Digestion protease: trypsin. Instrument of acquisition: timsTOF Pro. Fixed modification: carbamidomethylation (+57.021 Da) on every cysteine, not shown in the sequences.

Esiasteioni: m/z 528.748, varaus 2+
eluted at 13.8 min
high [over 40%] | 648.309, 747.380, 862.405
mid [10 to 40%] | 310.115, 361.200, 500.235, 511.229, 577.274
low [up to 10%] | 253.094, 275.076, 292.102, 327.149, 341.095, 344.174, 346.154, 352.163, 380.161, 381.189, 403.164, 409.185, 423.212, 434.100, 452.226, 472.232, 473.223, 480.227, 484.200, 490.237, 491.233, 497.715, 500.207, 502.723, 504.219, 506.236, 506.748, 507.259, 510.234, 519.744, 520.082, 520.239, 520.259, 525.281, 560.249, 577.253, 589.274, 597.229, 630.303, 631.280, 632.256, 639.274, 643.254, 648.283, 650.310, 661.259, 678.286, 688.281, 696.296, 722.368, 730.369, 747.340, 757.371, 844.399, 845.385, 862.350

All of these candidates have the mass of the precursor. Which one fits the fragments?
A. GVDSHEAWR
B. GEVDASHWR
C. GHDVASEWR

C
Compare the matched b and y ions: 3 for A, 3 for B and 11 for C.

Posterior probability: 99%
Interpreted peaks: HD internal 253.094; b3-H2O 292.102; b3 310.115; y2-NH3 344.174; HDV internal 352.163; y2 361.200; a4 381.189; SEW internal 403.164; b4 409.185; a5 452.226; y3-H2O 472.232; b5 480.227; y3 490.237; y8-H2O²⁺ 491.233; y8²⁺ 500.235; precursor-H2O²⁺ 519.744; precursor-NH3²⁺ 520.239; y4-NH3 560.249; y4 577.274; y5-H2O 630.303; y5-NH3 631.280; y5 648.309; b7-H2O 678.286; b7 696.296; y6 747.380; y7-H2O 844.399; y7-NH3 845.385; y7 862.405